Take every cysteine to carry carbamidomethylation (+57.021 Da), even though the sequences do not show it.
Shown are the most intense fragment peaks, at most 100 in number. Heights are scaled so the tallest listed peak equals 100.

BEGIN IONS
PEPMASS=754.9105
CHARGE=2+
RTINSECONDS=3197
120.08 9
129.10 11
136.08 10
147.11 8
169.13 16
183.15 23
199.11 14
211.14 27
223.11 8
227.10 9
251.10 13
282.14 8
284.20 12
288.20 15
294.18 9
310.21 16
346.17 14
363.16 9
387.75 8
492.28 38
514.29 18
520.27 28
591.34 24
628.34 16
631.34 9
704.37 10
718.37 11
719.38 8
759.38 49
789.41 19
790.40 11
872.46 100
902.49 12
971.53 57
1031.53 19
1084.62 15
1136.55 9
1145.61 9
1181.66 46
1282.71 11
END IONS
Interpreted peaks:
288.20  y2
514.29  y4
628.34  y5
759.38  y6
872.46  y7
971.53  y8
1084.62  y9
1181.66  y10
591.34  y10^2
1282.71  y11
227.10  b2
520.27  b5-18
199.11  a2
183.15  int. PL-28
211.14  int. PL
310.21  int. PLV
Sequence: EPTPLVLMNPELR - 99%
PTMs: none
Calculated mass: 1507.8069 Da
Backbone bonds with an ion: 9 of 12
Source protein: TPR_REGION domain-containing protein (CELE_Y76B12C.6, U4PBZ1)
Position in protein: 11-23
Species: Caenorhabditis elegans

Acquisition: This sample is of Caenorhabditis elegans origin. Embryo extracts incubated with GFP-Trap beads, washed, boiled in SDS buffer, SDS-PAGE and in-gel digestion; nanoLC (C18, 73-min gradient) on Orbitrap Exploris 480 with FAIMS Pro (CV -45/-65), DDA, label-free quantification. Sample conditions: material: embryos; treatment: heat stress (26 °C); extract: GFP-Trap immunoprecipitation. Protease for the digest: trypsin. Acquired on Orbitrap Exploris 480 with HCD.